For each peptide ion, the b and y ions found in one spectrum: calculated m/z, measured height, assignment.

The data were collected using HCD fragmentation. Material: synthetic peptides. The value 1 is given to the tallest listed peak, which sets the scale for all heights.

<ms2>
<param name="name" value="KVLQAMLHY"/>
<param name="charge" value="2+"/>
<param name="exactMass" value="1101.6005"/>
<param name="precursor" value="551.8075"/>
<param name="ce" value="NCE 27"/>
<productMz>182.08 228.17 319.14 341.25 432.22 438.23 461.27 469.31 540.35 563.26 634.30 671.39 762.36 784.47 875.44 921.53 974.51</productMz>
<i>0.05 0.16 0.52 0.09 0.11 0.04 0.66 0.03 0.05 0.11 0.27 0.08 0.21 0.62 1.00 0.07 0.42</i>
<ann>"y1" "b2" "y2" "b3" "y3" "y7^2" "b8^2" "b4" "b5" "y4" "y5" "b6" "y6" "b7" "y7" "b8" "y8"</ann>
</ms2>

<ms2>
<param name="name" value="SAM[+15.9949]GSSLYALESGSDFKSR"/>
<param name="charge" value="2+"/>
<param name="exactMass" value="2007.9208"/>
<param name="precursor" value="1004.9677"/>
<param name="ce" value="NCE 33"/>
<productMz>159.08 175.12 262.15 306.11 363.13 390.25 450.17 537.20 537.31 650.28 652.34 680.33 736.87 739.37 780.39 796.39 813.34 852.42 883.43 925.93 1012.47 1125.55 1196.59 1359.65 1472.74 1559.77 1646.80 1703.82</productMz>
<i>0.03 0.07 0.12 0.08 0.11 0.07 0.08 0.07 0.45 0.08 0.09 0.03 0.03 0.08 0.05 0.35 0.03 0.03 0.62 0.10 0.67 0.79 1.00 0.89 0.18 0.15 0.03 0.06</i>
<ann>"b2" "y1" "y2" "b3" "b4" "y3" "b5" "b6" "y4" "b7" "y5" "y12^2" "y13^2" "y6" "y14^2" "y7" "b8" "y16^2" "y8" "y17^2" "y9" "y10" "y11" "y12" "y13" "y14" "y15" "y16"</ann>
</ms2>

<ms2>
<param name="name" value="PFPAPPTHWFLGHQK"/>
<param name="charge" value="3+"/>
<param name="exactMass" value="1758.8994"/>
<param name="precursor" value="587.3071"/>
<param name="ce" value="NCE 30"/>
<productMz>147.11 245.13 275.17 412.23 458.25 469.25 526.77 582.34 625.83 646.33 674.35 674.85 709.87 729.40 758.40 831.93 915.48 1250.64</productMz>
<i>0.04 0.22 0.02 0.01 0.01 0.01 0.01 0.02 0.06 0.10 1.00 0.84 0.10 0.05 0.24 0.02 0.05 0.05</i>
<ann>"y1" "b2" "y2" "y3" "y7^2" "y4" "y8^2" "y5" "y10^2" "b11^2" "y11^2" "b12^2" "y12^2" "y6" "y13^2" "y14^2" "y7" "y10"</ann>
</ms2>

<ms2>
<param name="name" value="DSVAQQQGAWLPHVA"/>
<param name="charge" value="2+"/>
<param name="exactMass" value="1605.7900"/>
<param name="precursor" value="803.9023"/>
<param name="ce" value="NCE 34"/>
<productMz>189.12 203.07 302.13 326.18 373.17 423.24 501.23 536.32 629.29 722.40 757.35 793.44 814.37 850.46 885.41 978.52 1106.57 1234.63 1305.67</productMz>
<i>0.02 0.14 0.28 0.33 0.18 1.00 0.05 0.19 0.04 0.06 0.01 0.02 0.01 0.09 0.01 0.03 0.03 0.02 0.02</i>
<ann>"y2" "b2" "b3" "y3" "b4" "y4" "b5" "y5" "b6" "y6" "b7" "y7" "b8" "y8" "b9" "y9" "y10" "y11" "y12"</ann>
</ms2>

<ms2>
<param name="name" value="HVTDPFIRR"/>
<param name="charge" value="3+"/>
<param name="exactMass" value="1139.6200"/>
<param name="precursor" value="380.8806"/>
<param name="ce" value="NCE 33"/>
<productMz>175.12 222.66 237.13 296.19 331.22 338.18 344.72 402.23 444.30 452.75 453.21 502.29 550.26 591.37 688.43</productMz>
<i>0.22 0.01 0.22 0.03 0.02 0.02 1.00 0.02 0.04 0.05 0.13 0.07 0.01 0.05 0.02</i>
<ann>"y1" "y3^2" "b2" "y4^2" "y2" "b3" "y5^2" "y6^2" "y3" "y7^2" "b4" "y8^2" "b5" "y4" "y5"</ann>
</ms2>

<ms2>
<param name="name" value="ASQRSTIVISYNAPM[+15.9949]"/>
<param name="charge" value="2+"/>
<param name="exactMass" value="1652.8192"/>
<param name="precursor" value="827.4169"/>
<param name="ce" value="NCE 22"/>
<productMz>166.05 263.11 334.14 443.24 448.19 611.25 660.85 696.37 698.28 744.40 811.37 843.47 910.43 956.55 1043.58 1206.65 1320.69 1391.73</productMz>
<i>0.05 1.00 0.13 0.01 0.05 0.03 0.03 0.12 0.11 0.08 0.06 0.12 0.03 0.28 0.05 0.07 0.07 0.42</i>
<ann>"y1" "y2" "y3" "b4" "y4" "y5" "b12^2" "b13^2" "y6" "b7" "y7" "b8" "y8" "b9" "b10" "b11" "b12" "b13"</ann>
</ms2>

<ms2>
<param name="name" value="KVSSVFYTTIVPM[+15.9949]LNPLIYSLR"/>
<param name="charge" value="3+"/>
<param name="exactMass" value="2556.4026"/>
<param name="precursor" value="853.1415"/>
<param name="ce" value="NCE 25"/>
<productMz>175.12 288.20 431.26 501.30 538.30 613.34 648.37 651.38 666.87 716.41 861.52 975.56 1013.53 1088.65 1126.61 1225.68 1332.73 1431.80</productMz>
<i>0.04 0.03 0.04 0.04 0.08 0.04 0.04 0.05 1.00 0.10 0.32 0.13 0.12 0.16 0.27 0.46 0.57 0.05</i>
<ann>"y1" "y2" "y7^2" "b5" "y4" "b11^2" "b6" "y5" "y11^2" "y12^2" "y7" "y8" "b9" "y9" "b10" "b11" "y11" "y12"</ann>
</ms2>

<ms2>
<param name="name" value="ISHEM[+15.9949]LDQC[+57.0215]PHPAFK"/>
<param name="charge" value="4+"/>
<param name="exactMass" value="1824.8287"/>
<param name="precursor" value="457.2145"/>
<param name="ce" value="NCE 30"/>
<productMz>147.11 183.11 201.12 231.64 294.18 300.17 307.63 338.18 348.70 365.22 421.69 428.71 462.27 467.22 492.74 542.58 550.25 560.58 571.59 599.33 606.80 614.26 680.31 696.38 727.34 744.83 766.83 856.41 984.47 1099.50 1212.58</productMz>
<i>0.37 0.01 0.07 0.02 0.22 0.03 0.08 0.06 0.24 0.09 0.06 0.08 1.00 0.10 0.12 0.16 0.71 0.02 0.91 0.14 0.12 0.35 0.05 0.74 0.05 0.09 0.02 0.18 0.03 0.06 0.03</i>
<ann>"y1" "y3^2" "b2" "y4^2" "y2" "y5^2" "b5^2" "b3" "y6^2" "y3" "b7^2" "y7^2" "y4" "b4" "y8^2" "y13^3" "y9^2" "b14^3" "y14^3" "y5" "y10^2" "b5" "y11^2" "y6" "b6" "y12^2" "b13^2" "y7" "y8" "y9" "y10"</ann>
</ms2>

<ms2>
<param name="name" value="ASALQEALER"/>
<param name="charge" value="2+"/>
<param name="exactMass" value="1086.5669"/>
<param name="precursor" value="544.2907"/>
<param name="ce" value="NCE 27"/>
<productMz>159.08 175.12 230.11 304.16 343.20 373.20 417.25 429.74 465.26 471.26 488.28 508.77 600.30 617.33 671.34 745.38 784.42 858.47 913.46 929.51 1016.54</productMz>
<i>0.11 0.08 0.28 0.10 0.15 0.10 0.12 0.16 0.08 0.05 0.25 0.05 0.04 0.61 0.02 1.00 0.01 0.32 0.01 0.20 0.03</i>
<ann>"b2" "y1" "b3" "y2" "b4" "y6^2" "y3" "y7^2" "y8^2" "b5" "y4" "y9^2" "b6" "y5" "b7" "y6" "b8" "y7" "b9" "y8" "y9"</ann>
</ms2>

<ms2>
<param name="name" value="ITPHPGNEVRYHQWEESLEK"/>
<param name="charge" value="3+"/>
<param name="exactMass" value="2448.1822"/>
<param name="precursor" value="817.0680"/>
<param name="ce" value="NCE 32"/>
<productMz>147.11 215.14 276.16 449.25 476.27 605.31 802.40 923.94 952.45 1000.98 1069.51 1118.03</productMz>
<i>0.08 0.05 0.04 0.02 0.04 0.03 0.04 0.03 0.05 1.00 0.10 0.14</i>
<ann>"y1" "b2" "y2" "b4" "y4" "y5" "y12^2" "y14^2" "y15^2" "y16^2" "y17^2" "y18^2"</ann>
</ms2>

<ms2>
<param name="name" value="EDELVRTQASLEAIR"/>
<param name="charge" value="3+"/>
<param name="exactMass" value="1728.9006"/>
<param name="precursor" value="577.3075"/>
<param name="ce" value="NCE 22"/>
<productMz>175.12 244.65 245.08 288.20 301.19 344.70 359.24 374.12 380.22 444.25 486.24 487.20 488.28 494.77 521.76 572.83 586.27 601.37 621.82 622.36 678.90 686.34 688.40 721.86 742.37 743.42 759.44 800.94 843.42 887.49 971.48 988.54 1129.55</productMz>
<i>0.03 0.01 0.09 0.03 0.06 0.08 0.11 0.08 0.04 0.01 0.03 0.05 0.36 0.04 0.04 1.00 0.03 0.22 0.01 0.76 0.35 0.01 0.30 0.01 0.02 0.37 0.25 0.07 0.01 0.02 0.01 0.03 0.01</i>
<ann>"y1" "y4^2" "b2" "y2" "y5^2" "y6^2" "y3" "b3" "y7^2" "y8^2" "b8^2" "b4" "y4" "y9^2" "b9^2" "y10^2" "b5" "y5" "b11^2" "y11^2" "y12^2" "b12^2" "y6" "b13^2" "b6" "y13^2" "y7" "y14^2" "b7" "y8" "b8" "y9" "b10"</ann>
</ms2>

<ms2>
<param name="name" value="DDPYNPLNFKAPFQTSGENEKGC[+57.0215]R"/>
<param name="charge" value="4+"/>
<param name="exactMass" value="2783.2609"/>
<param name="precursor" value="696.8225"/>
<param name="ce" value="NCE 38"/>
<productMz>175.12 231.06 328.11 335.15 382.18 392.17 446.70 475.21 503.90 518.73 520.27 569.25 605.22 633.28 649.31 657.31 706.81 727.36 755.34 763.35 790.86 854.91 892.39 928.44 949.42 985.46 1036.45 1137.50 1265.55</productMz>
<i>1.00 0.29 0.25 0.08 0.10 0.55 0.06 0.18 0.11 0.18 0.45 0.32 0.06 0.22 0.17 0.06 0.16 0.14 0.65 0.35 0.32 0.15 0.10 0.08 0.45 0.10 0.44 0.47 0.11</i>
<ann>"y1" "b2" "b3" "y2" "y6^2" "y3" "y7^2" "y8^2" "y13^3" "y9^2" "y4" "y10^2" "b5" "y11^2" "y5" "y17^3" "y12^2" "y19^3" "y13^2" "y6" "y14^2" "y15^2" "y7" "y16^2" "y8" "y17^2" "y9" "y10" "y11"</ann>
</ms2>

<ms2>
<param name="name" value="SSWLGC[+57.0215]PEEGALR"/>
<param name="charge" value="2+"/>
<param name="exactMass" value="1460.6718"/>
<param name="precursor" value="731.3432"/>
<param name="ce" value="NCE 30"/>
<productMz>175.07 175.12 288.20 361.15 386.20 416.26 474.23 545.30 644.31 674.35 771.40 931.43 988.45 1101.54</productMz>
<i>0.03 0.16 0.04 0.31 0.04 0.07 0.10 0.06 0.09 0.11 0.73 0.19 1.00 0.34</i>
<ann>"b2" "y1" "y2" "b3" "y7^2" "y4" "b4" "y5" "y11^2" "y6" "y7" "y8" "y9" "y10"</ann>
</ms2>